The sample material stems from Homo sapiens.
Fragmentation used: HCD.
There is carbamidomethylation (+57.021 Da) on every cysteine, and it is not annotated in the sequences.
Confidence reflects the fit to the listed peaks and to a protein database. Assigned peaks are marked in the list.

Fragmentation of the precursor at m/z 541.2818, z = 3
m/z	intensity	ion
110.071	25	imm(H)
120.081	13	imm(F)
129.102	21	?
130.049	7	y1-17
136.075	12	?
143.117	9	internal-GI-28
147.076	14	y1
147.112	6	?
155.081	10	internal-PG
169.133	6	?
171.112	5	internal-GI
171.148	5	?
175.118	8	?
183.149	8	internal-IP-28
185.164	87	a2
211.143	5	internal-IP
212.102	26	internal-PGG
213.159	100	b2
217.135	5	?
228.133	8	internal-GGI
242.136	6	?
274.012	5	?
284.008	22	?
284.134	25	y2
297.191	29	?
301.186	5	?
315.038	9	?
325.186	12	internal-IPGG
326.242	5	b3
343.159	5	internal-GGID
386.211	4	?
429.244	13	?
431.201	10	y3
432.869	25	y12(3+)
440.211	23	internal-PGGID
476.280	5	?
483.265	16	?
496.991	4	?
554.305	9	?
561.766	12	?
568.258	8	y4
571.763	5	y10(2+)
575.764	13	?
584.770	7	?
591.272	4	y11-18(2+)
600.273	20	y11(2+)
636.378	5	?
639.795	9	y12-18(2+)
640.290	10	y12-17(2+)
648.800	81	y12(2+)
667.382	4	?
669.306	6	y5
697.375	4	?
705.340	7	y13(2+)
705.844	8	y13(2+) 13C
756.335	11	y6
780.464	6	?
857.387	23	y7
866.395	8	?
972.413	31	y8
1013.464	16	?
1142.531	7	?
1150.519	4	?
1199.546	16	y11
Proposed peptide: LVIPGGIDTSTHFHQ
Confidence: 99%
Alternatives: none in contention
Molecular formula: C73H112N20O22; Precursor error: -1.5 ppm; Bond coverage: 12 of 14; From protein: Dihydropyrimidinase-related protein 5 (DPYSL5, Q9BPU6); Protein positions: 57-71; Neutral mass: 1620.824 Da